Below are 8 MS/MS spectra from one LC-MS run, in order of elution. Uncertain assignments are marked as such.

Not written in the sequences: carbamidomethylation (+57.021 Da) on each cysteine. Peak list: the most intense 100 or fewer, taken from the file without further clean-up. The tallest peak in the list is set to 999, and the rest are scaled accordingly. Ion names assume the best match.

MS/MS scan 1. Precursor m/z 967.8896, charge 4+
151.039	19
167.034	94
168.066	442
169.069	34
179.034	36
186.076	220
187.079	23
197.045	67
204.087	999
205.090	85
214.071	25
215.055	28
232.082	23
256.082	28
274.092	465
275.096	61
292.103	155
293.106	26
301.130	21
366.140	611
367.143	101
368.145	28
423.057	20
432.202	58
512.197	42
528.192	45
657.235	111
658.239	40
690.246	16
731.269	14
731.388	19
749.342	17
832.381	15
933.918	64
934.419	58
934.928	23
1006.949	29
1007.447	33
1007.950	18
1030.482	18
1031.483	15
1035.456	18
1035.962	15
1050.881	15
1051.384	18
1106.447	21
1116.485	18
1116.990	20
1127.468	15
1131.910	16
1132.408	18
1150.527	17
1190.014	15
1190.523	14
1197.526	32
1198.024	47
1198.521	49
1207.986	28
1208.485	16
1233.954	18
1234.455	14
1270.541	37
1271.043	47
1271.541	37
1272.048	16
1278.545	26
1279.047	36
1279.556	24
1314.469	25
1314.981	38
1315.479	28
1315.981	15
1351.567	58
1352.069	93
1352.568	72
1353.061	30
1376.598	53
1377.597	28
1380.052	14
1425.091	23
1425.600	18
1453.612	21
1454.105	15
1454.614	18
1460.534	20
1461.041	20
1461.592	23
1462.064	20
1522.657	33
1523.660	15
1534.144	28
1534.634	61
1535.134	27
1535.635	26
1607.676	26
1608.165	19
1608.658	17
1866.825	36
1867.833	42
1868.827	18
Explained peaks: 432.202 = y3 +PCR | 731.388 = y6 +VTV | 301.130 = b2 +HY | 168.066 = ox HexNAc-2H2O | 186.076 = ox HexNAc-H2O | 204.087 = ox HexNAc | 274.092 = ox NeuAc-H2O | 292.103 = ox NeuAc | 366.140 = ox HexHexNAc | 528.192 = ox Hex2HexNAc | 657.235 = ox HexHexNAcNeuAc | 832.381 = Y0^2 | 933.918 = Y1^2 | 1035.456 = Y2^2 | 1116.485 = Y3^2 | 1278.545 = Y5^2 | 1866.825 = Y1 | 169.069 = ox HexNAc-2H2O isotope | 187.079 = ox HexNAc-H2O isotope | 205.090 = ox HexNAc isotope | 275.096 = ox NeuAc-H2O isotope | 293.106 = ox NeuAc isotope | 367.143 = ox HexHexNAc isotope | 368.145 = ox HexHexNAc 2nd isotope | 658.239 = ox HexHexNAcNeuAc isotope | 934.419 = Y1^2 isotope | 934.928 = Y1^2 2nd isotope | 1035.962 = Y2^2 isotope | 1116.990 = Y3^2 isotope | 1279.047 = Y5^2 isotope | 1279.556 = Y5^2 2nd isotope | 1867.833 = Y1 isotope | 1868.827 = Y1 2nd isotope
Interpretation: HYTNSSQDVTVPCR, glycosylated (about 2205 Da of glycan, composition uncertain)
Confidence: strong, 90%
Close rivals: none in contention

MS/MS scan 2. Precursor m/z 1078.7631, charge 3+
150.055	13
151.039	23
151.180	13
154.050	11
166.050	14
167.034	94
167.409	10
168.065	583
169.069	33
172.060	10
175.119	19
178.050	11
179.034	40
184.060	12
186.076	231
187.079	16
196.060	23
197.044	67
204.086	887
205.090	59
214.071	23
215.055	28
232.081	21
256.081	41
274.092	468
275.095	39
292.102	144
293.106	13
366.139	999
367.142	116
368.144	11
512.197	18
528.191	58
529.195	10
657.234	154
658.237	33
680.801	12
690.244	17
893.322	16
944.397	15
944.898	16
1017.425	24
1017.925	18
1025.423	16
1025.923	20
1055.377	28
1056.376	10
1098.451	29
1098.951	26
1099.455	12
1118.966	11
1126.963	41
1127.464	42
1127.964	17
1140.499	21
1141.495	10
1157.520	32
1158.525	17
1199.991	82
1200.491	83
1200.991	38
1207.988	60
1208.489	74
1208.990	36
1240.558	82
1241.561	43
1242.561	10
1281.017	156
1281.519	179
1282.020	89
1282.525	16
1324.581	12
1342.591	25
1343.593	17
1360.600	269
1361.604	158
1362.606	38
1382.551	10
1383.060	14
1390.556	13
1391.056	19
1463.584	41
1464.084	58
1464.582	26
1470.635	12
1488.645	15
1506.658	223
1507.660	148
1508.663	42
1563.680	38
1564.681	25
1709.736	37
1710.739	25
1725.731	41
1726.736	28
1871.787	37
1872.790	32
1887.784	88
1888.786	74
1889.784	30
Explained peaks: no ion series assigned
Interpretation: no confident match

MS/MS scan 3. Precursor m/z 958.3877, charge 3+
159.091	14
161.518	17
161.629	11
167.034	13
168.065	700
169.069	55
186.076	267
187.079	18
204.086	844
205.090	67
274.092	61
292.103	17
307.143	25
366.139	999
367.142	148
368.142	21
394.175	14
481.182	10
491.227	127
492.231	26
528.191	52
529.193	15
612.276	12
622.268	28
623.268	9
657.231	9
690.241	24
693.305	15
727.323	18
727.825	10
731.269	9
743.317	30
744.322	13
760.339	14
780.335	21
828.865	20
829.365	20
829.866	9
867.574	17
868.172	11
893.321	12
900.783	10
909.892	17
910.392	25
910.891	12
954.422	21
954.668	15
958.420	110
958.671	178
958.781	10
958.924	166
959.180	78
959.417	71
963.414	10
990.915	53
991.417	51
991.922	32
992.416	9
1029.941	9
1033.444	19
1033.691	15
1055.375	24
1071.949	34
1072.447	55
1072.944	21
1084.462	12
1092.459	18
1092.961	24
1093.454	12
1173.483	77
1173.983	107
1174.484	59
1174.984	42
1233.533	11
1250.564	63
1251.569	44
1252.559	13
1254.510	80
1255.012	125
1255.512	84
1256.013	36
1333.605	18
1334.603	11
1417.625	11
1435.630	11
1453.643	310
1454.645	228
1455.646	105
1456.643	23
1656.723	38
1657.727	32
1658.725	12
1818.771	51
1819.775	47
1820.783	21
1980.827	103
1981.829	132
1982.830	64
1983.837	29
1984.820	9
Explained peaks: 307.143 = y2 +CK | 394.175 = y3 +S | 491.227 = y4 +P | 622.268 = y5 +M | 693.305 = y6 +A | 780.335 = y7 +S | 760.339 = b7 | 612.276 = b6-NH3 | 743.317 = b7-NH3 | 168.065 = ox HexNAc-2H2O | 186.076 = ox HexNAc-H2O | 204.086 = ox HexNAc | 366.139 = ox HexHexNAc | 528.191 = ox Hex2HexNAc | 727.323 = Y1^2 | 828.865 = Y2^2 | 909.892 = Y3^2 | 990.915 = Y4^2 | 1071.949 = Y5^2 | 1250.564 = Y0 | 1453.643 = Y1 | 1656.723 = Y2 | 1818.771 = Y3 | 1980.827 = Y4 | 159.091 = imm(W) | 169.069 = ox HexNAc-2H2O isotope | 187.079 = ox HexNAc-H2O isotope | 205.090 = ox HexNAc isotope | 367.142 = ox HexHexNAc isotope | 368.142 = ox HexHexNAc 2nd isotope | 492.231 = y4 isotope | 529.193 = ox Hex2HexNAc isotope | 623.268 = y5 isotope | 727.825 = Y1^2 isotope | 744.322 = b7-NH3 isotope | 829.365 = Y2^2 isotope | 829.866 = Y2^2 2nd isotope | 910.392 = Y3^2 isotope | 910.891 = Y3^2 2nd isotope | 991.417 = Y4^2 isotope | 991.922 = Y4^2 2nd isotope | 992.416 = Y4^2 3rd isotope | 1072.447 = Y5^2 isotope | 1072.944 = Y5^2 2nd isotope | 1251.569 = Y0 isotope | 1454.645 = Y1 isotope | 1455.646 = Y1 2nd isotope | 1456.643 = Y1 3rd isotope | 1657.727 = Y2 isotope | 1658.725 = Y2 2nd isotope | 1819.775 = Y3 isotope | 1820.783 = Y3 2nd isotope | 1981.829 = Y4 isotope | 1982.830 = Y4 2nd isotope | 1983.837 = Y4 3rd isotope
Interpretation: LGNWSAMPSCK carrying about 1623 Da of N-glycan of unsettled composition
Confidence: strong, 90%
Close rivals: none in contention

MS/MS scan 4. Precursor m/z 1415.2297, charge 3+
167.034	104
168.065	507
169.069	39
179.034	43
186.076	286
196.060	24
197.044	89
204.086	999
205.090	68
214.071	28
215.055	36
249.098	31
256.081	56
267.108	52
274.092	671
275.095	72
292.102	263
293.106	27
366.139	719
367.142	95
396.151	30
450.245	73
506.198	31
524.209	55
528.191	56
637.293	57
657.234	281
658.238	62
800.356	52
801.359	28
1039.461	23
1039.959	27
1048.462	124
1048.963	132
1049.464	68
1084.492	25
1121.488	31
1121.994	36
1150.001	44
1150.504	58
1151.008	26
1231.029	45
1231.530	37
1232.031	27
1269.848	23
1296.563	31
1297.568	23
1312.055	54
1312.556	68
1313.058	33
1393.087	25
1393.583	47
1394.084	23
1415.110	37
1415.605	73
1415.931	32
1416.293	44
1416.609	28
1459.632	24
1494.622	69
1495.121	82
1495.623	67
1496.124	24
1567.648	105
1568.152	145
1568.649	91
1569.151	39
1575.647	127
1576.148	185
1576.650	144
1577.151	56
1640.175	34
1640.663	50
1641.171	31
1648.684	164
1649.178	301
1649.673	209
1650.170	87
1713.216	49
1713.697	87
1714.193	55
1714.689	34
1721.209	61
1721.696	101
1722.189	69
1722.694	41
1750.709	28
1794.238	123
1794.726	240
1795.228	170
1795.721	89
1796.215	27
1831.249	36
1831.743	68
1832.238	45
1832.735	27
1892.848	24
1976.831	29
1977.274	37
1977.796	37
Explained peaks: 450.245 = y3 +FQR | 267.108 = b2 +EH | 396.151 = b3 +E | 524.209 = b5 +GA | 637.293 = b6 +I | 800.356 = b7 +Y | 249.098 = b2-H2O | 506.198 = b5-H2O | 168.065 = ox HexNAc-2H2O | 186.076 = ox HexNAc-H2O | 204.086 = ox HexNAc | 274.092 = ox NeuAc-H2O | 292.102 = ox NeuAc | 366.139 = ox HexHexNAc | 528.191 = ox Hex2HexNAc | 657.234 = ox HexHexNAcNeuAc | 1048.462 = Y1^2 | 1121.488 = Y1+Fuc^2 | 1150.001 = Y2^2 | 1231.029 = Y3^2 | 1312.055 = Y4^2 | 1393.087 = Y5^2 | 1892.848 = Y0 | 169.069 = ox HexNAc-2H2O isotope | 205.090 = ox HexNAc isotope | 275.095 = ox NeuAc-H2O isotope | 293.106 = ox NeuAc isotope | 367.142 = ox HexHexNAc isotope | 658.238 = ox HexHexNAcNeuAc isotope | 801.359 = b7 isotope | 1048.963 = Y1^2 isotope | 1049.464 = Y1^2 2nd isotope | 1121.994 = Y1+Fuc^2 isotope | 1150.504 = Y2^2 isotope | 1151.008 = Y2^2 2nd isotope | 1231.530 = Y3^2 isotope | 1232.031 = Y3^2 2nd isotope | 1312.556 = Y4^2 isotope | 1313.058 = Y4^2 2nd isotope | 1393.583 = Y5^2 isotope | 1394.084 = Y5^2 2nd isotope
Interpretation: EHEGAIYPDN[Glycan:HexNAc4Hex5Fuc1NeuAc2]TTDFQR
Confidence: strong, 90%
Close rivals: none in contention

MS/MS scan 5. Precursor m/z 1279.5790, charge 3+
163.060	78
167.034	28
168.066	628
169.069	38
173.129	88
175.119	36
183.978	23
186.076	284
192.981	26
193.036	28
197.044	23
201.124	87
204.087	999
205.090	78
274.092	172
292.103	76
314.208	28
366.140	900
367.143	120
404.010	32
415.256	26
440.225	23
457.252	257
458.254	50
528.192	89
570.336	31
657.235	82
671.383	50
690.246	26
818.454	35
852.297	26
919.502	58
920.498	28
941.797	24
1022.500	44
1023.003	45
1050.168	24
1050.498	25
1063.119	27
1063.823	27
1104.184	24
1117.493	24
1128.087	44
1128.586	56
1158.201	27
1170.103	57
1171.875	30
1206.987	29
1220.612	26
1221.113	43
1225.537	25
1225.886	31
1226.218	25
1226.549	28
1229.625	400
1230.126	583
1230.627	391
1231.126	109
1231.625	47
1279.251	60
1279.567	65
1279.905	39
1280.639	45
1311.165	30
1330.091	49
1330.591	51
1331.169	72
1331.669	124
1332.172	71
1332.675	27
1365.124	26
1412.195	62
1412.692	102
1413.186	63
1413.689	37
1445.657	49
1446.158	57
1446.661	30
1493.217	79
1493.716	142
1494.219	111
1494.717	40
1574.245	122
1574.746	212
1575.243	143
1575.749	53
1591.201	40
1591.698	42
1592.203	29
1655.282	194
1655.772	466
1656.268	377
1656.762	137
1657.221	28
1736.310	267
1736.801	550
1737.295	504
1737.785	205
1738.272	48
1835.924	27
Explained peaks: 175.119 = y1 +R | 457.252 = y4 +PAN | 570.336 = y5 +I | 671.383 = y6 +T | 818.454 = y7 +F | 919.502 = y8 +T | 201.124 = b2 +TV | 314.208 = b3 +L | 415.256 = b4 +T | 440.225 = y4-NH3 | 173.129 = a2 | 168.066 = ox HexNAc-2H2O | 186.076 = ox HexNAc-H2O | 204.087 = ox HexNAc | 366.140 = ox HexHexNAc | 528.192 = ox Hex2HexNAc | 941.797 = Y3^3 | 1128.087 = Y0^2 | 1229.625 = Y1^2 | 1331.169 = Y2^2 | 1412.195 = Y3^2 | 1493.217 = Y4^2 | 1574.245 = Y5^2 | 169.069 = ox HexNAc-2H2O isotope | 205.090 = ox HexNAc isotope | 367.143 = ox HexHexNAc isotope | 458.254 = y4 isotope | 920.498 = y8 isotope | 1128.586 = Y0^2 isotope | 1230.126 = Y1^2 isotope | 1230.627 = Y1^2 2nd isotope | 1231.126 = Y1^2 3rd isotope | 1331.669 = Y2^2 isotope | 1332.172 = Y2^2 2nd isotope | 1332.675 = Y2^2 3rd isotope | 1412.692 = Y3^2 isotope | 1413.186 = Y3^2 2nd isotope | 1413.689 = Y3^2 3rd isotope | 1493.716 = Y4^2 isotope | 1494.219 = Y4^2 2nd isotope | 1494.717 = Y4^2 3rd isotope | 1574.746 = Y5^2 isotope | 1575.243 = Y5^2 2nd isotope | 1575.749 = Y5^2 3rd isotope
Interpretation: TVLTPATNHMGNVTFTIPANR with an N-glycan of about 1582 Da, composition not settled
Confidence: strong, 90%
Close rivals: none in contention

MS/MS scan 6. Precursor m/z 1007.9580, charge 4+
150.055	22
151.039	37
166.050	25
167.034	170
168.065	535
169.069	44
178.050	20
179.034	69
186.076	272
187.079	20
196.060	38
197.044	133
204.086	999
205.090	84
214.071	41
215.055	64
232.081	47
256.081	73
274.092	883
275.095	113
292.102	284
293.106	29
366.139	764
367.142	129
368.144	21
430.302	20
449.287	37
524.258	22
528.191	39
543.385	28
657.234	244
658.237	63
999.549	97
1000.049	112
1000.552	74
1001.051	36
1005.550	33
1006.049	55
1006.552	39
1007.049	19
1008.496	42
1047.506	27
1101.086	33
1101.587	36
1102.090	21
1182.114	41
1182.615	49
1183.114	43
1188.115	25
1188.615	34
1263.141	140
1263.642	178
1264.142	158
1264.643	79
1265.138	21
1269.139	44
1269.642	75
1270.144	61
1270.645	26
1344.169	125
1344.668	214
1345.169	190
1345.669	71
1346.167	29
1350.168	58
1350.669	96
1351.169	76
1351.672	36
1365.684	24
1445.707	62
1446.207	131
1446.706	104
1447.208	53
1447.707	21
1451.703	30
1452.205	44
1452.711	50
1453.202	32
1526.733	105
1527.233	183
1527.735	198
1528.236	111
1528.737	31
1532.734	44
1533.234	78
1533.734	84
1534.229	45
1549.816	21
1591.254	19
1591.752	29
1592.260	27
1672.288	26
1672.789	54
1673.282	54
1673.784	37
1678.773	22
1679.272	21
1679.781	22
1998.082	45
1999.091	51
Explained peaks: 430.302 = y4 | 543.385 = y5 +I | 449.287 = b4 | 168.065 = ox HexNAc-2H2O | 186.076 = ox HexNAc-H2O | 204.086 = ox HexNAc | 366.139 = ox HexHexNAc | 528.191 = ox Hex2HexNAc | 999.549 = Y1^2 | 1101.086 = Y2^2 | 1182.114 = Y3^2 | 1263.141 = Y4^2 | 1344.169 = Y5^2 | 1998.082 = Y1 | 169.069 = ox HexNAc-2H2O isotope | 187.079 = ox HexNAc-H2O isotope | 205.090 = ox HexNAc isotope | 367.142 = ox HexHexNAc isotope | 368.144 = ox HexHexNAc 2nd isotope | 1000.049 = Y1^2 isotope | 1000.552 = Y1^2 2nd isotope | 1001.051 = Y1^2 3rd isotope | 1101.587 = Y2^2 isotope | 1102.090 = Y2^2 2nd isotope | 1182.615 = Y3^2 isotope | 1183.114 = Y3^2 2nd isotope | 1263.642 = Y4^2 isotope | 1264.142 = Y4^2 2nd isotope | 1264.643 = Y4^2 3rd isotope | 1344.668 = Y5^2 isotope | 1345.169 = Y5^2 2nd isotope | 1345.669 = Y5^2 3rd isotope | 1999.091 = Y1 isotope
Interpretation: VVLHPNYSQVDIGLIK plus an N-glycan near 2232 Da; its composition is open, taking the precursor as the M+2 isotope peak
Confidence: strong, 90%
Close rivals: none in contention

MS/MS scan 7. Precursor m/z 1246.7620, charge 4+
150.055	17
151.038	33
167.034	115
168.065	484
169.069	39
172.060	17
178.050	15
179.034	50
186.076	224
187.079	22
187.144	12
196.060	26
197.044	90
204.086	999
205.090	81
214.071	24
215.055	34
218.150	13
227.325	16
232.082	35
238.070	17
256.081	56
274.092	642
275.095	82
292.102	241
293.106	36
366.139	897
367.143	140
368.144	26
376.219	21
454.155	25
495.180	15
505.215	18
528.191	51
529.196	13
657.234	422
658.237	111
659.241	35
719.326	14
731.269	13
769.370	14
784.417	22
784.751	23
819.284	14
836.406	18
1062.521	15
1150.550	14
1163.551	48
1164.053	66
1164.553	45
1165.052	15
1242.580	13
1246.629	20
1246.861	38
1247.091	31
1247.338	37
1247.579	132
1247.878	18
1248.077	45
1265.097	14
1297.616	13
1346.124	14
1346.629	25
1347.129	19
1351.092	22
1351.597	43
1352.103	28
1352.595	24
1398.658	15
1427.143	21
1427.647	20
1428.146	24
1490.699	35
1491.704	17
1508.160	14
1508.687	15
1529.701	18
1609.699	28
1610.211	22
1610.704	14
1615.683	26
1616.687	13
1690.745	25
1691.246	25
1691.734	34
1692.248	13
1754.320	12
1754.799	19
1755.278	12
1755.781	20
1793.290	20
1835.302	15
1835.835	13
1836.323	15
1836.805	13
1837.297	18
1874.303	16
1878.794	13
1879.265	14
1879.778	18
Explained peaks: 218.150 = y2 +AK | 376.219 = y4 +SA | 836.406 = b7 | 719.326 = b6-H2O | 187.144 = a2 | 168.065 = ox HexNAc-2H2O | 186.076 = ox HexNAc-H2O | 204.086 = ox HexNAc | 274.092 = ox NeuAc-H2O | 292.102 = ox NeuAc | 366.139 = ox HexHexNAc | 528.191 = ox Hex2HexNAc | 657.234 = ox HexHexNAcNeuAc | 1163.551 = Y1^2 | 1265.097 = Y2^2 | 1346.124 = Y3^2 | 1427.143 = Y4^2 | 1508.160 = Y5^2 | 169.069 = ox HexNAc-2H2O isotope | 187.079 = ox HexNAc-H2O isotope | 205.090 = ox HexNAc isotope | 275.095 = ox NeuAc-H2O isotope | 293.106 = ox NeuAc isotope | 367.143 = ox HexHexNAc isotope | 368.144 = ox HexHexNAc 2nd isotope | 529.196 = ox Hex2HexNAc isotope | 658.237 = ox HexHexNAcNeuAc isotope | 659.241 = ox HexHexNAcNeuAc 2nd isotope | 1164.053 = Y1^2 isotope | 1164.553 = Y1^2 2nd isotope | 1165.052 = Y1^2 3rd isotope | 1346.629 = Y3^2 isotope | 1347.129 = Y3^2 2nd isotope | 1427.647 = Y4^2 isotope | 1428.146 = Y4^2 2nd isotope
Interpretation: TLYETEVFSTDFSN[Glycan:HexNAc5Hex6NeuAc3]ISAAK
Confidence: strong, 90%
Close rivals: none in contention

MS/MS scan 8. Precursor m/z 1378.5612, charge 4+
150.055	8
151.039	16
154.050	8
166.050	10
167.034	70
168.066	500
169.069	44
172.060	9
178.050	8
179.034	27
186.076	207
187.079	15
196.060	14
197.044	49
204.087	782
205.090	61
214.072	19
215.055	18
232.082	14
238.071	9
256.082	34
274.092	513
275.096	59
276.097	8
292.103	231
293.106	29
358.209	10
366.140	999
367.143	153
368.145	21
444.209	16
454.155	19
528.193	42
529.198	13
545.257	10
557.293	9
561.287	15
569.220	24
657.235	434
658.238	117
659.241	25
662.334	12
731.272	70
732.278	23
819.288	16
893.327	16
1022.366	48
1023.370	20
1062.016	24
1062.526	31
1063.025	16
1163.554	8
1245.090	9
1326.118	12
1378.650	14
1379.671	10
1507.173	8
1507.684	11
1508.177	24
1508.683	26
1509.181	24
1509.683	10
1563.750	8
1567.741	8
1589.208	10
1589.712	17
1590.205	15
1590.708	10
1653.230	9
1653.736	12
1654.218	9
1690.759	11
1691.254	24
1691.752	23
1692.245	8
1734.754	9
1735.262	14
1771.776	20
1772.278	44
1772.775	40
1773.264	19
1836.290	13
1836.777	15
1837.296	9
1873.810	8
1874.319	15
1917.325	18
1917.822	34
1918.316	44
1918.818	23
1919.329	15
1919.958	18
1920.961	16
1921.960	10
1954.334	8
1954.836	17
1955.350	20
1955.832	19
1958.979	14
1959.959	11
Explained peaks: no ion series assigned
Interpretation: no reliable match

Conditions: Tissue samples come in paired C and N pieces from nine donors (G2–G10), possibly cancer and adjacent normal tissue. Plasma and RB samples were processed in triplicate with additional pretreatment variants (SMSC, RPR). Sample details: material: plasma. Proteins were proteolysed with trypsin. MS/MS fragmentation: HCD.